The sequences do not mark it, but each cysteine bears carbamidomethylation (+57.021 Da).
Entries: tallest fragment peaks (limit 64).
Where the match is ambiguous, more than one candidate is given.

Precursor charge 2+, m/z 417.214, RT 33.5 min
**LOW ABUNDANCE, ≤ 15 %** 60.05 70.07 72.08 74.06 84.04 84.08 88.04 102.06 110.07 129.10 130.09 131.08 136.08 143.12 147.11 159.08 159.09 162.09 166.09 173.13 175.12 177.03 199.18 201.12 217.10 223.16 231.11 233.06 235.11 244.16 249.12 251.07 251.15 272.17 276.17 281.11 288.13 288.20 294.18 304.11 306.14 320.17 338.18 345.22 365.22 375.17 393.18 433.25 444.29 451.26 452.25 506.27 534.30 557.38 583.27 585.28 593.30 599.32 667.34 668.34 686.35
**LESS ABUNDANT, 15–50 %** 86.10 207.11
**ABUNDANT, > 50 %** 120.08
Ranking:
#1 FSFSAFK (0.99)
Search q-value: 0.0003
Order not fixed by the main ion series: none
Labelled peaks: 60.05 S immonium; 84.08 K-NH3 immonium; 120.08 F immonium; 129.10 y1-H2O; 130.09 y1-NH3; 131.08 internal SA-CO; 147.11 y1; 159.08 internal SA; 207.11 a2; 217.10 b2-H2O; 235.11 b2; 276.17 y2-H2O; 288.13 internal FSA-H2O; 294.18 y2; 306.14 internal FSA; 365.22 y3; 393.18 internal SFSA; 452.25 y4; 599.32 y5; 668.34 y6-H2O; 686.35 y6

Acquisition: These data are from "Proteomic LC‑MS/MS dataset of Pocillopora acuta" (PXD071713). The sample material stems from Pocillopora acuta. Sample details: material: whole larvae (pool of 10); time: stage 4 settler. The digesting enzyme was trypsin. Acquired on Q Exactive HF with HCD.